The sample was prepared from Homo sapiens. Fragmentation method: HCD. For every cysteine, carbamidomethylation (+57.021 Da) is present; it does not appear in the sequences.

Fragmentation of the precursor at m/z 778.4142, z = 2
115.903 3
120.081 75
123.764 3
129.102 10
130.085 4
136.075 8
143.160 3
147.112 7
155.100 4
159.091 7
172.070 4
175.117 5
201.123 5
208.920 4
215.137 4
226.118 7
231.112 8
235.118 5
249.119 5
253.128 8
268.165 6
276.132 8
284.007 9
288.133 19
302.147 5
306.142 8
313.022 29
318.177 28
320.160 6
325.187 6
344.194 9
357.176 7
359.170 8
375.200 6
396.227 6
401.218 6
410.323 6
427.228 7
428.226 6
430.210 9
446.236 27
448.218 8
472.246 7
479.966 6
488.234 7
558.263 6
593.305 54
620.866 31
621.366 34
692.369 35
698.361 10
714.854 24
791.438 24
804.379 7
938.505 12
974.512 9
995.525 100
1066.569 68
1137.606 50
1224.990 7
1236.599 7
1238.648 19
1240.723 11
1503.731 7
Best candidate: LGFTAAGFVVFQGNK
Confidence: 99%
Alternative assignments: none
Modified residues: none | Formula: C74H110N18O19 | Calculated mass: 1554.8195 Da | Mass error: -3.6 ppm | Explained intensity: 63% | Bonds covered: 11 of 14 | Protein: FERM domain-containing protein 3 (FRMD3, A2A2Y4) | Residues: 237-251 | Protein's organism: Homo sapiens | Observed mass: 1554.814 Da | Order not fixed by the main ion series: L1-F3, G13-N14
Peak labels:
Imm-F 120.08
y1-H2O 129.10
y1-NH3 130.09
y1 147.11
internal GN 172.07
internal FQ 276.13
internal GFT-H2O 288.13
internal FTA-H2O 302.15
internal GFT 306.14
b3 318.18
internal FTA 320.16
internal VFQ 375.20
y7++ 396.23
b4-H2O 401.22
y4-H2O 428.23
y4 446.24
b5-H2O 472.25
y5 593.31
y6 692.37
y7 791.44
y8 938.51
y9 995.53
y10 1066.57
y11 1137.61
b12 1238.65